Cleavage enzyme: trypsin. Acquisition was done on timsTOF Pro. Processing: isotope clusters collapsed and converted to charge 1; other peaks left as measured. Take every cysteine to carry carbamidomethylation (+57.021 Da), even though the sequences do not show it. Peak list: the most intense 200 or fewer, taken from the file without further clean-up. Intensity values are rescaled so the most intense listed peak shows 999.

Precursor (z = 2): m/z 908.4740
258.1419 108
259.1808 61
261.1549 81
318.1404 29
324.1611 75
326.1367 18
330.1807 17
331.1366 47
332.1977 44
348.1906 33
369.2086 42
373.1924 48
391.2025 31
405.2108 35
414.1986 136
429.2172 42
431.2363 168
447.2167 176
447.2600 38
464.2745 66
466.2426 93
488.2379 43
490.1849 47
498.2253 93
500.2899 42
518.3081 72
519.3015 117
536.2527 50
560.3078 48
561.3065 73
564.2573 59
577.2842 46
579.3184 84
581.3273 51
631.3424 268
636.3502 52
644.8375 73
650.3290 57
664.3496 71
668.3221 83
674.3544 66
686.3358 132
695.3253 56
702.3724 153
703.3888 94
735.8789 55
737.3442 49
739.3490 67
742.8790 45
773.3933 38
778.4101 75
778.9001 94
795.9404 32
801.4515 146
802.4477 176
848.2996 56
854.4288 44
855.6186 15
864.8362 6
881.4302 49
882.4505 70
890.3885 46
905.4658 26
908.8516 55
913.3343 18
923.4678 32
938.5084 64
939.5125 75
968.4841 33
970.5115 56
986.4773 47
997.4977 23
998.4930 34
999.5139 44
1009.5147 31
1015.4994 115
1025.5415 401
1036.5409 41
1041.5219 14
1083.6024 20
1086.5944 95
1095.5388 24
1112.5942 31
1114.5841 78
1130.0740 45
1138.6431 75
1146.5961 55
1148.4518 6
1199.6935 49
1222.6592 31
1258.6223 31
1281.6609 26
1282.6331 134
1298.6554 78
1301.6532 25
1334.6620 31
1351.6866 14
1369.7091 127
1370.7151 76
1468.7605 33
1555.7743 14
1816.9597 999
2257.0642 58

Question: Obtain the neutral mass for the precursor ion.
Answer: Subtract 1.00728 from the m/z and multiply the result by 2: 1814.933 Da.

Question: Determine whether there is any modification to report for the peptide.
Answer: None to report.

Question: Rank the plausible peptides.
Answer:
  FISVACISHVAAIGDQK 0.98

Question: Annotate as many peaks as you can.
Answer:
447.22,y4
560.31,y5
631.34,y6
702.37,y7
801.45,y8
938.51,y9
1025.54,y10
1138.64,y11
1298.66,y12
1468.76,y14
1555.77,y15
778.41,y15²⁺
261.15,b2
348.19,b3
447.26,b4
518.31,b5
1015.50,b9
1114.58,b10
1369.71,b13
258.14,y2-NH3
429.22,y4-H2O
561.31,y11-NH3²⁺
1351.69,y13-H2O
330.18,b3-H2O
500.29,b5-H2O
773.39,b7-H2O
997.50,b9-H2O
414.20,IGDQ internal
939.51,y9 M+1
1370.72,b13 M+1

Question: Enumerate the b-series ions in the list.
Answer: b2, b3, b4, b5, b9, b10 and b13.

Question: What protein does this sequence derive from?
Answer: Arf-GAP with Rho-GAP domain, ANK repeat and PH domain-containing protein 1 (ARAP1, Q96P48), residues 371 to 387.